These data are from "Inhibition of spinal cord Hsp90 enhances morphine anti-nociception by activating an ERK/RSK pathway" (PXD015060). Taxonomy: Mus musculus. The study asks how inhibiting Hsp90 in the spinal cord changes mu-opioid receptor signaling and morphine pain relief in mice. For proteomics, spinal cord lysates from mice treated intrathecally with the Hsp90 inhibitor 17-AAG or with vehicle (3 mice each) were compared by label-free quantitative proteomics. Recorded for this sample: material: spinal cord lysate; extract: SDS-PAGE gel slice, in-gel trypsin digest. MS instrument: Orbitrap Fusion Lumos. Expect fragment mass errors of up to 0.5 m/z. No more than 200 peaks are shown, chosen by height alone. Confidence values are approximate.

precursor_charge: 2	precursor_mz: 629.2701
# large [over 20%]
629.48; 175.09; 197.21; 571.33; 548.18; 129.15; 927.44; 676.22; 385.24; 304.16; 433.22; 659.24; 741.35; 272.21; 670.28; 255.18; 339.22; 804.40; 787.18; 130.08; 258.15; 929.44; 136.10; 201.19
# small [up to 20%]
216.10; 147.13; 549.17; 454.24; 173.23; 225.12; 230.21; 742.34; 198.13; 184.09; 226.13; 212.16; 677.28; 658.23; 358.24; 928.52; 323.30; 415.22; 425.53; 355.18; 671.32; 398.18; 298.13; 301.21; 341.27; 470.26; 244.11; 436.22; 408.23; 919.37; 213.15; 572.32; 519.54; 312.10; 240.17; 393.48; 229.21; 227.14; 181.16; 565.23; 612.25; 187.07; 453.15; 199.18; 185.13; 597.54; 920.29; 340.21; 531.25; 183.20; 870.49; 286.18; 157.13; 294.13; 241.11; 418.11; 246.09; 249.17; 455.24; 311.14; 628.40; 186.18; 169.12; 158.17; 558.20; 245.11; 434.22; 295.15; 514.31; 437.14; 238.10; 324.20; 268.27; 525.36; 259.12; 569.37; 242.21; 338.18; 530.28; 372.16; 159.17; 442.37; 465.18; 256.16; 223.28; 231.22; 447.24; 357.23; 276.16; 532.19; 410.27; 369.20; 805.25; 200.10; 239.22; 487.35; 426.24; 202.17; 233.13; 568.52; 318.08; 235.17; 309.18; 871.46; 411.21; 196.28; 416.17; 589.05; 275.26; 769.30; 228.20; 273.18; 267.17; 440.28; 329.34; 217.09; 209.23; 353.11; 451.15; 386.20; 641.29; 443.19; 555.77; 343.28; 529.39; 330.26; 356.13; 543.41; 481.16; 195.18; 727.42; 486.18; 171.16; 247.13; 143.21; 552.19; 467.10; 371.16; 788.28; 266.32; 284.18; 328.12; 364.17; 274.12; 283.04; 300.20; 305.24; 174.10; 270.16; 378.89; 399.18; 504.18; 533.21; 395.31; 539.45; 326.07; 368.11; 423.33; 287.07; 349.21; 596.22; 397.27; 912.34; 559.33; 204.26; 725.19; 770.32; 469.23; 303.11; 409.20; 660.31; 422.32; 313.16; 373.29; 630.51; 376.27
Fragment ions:
y1: 175.09
y2: 304.16
y3: 433.22
y4: 548.18
y5: 676.22
y6: 804.40
y7: 919.37
b2: 225.12
b3: 339.22
b4: 454.24
y1-H2O: 157.13
b4-H2O: 436.22
a2: 197.21
a3: 311.14
a4: 426.24
y3 13C: 434.22
y4 13C: 549.17
y5 13C: 677.28
y6 13C: 805.25
Hits:
1. [Gln->pyro-Glu]-QLNDQQDEER (almost certain)
Chemical formula: C49H76N16O23
Monoisotopic mass: 1256.5269 Da
Precursor error: -1.0 ppm
Share of listed intensity explained: 18%
Protein match: EH domain-binding protein 1 (Ehbp1, Q69ZW3)
Residues: 855-864
Protein's organism: Mus musculus
Order not fixed by the main ion series: Q1-L2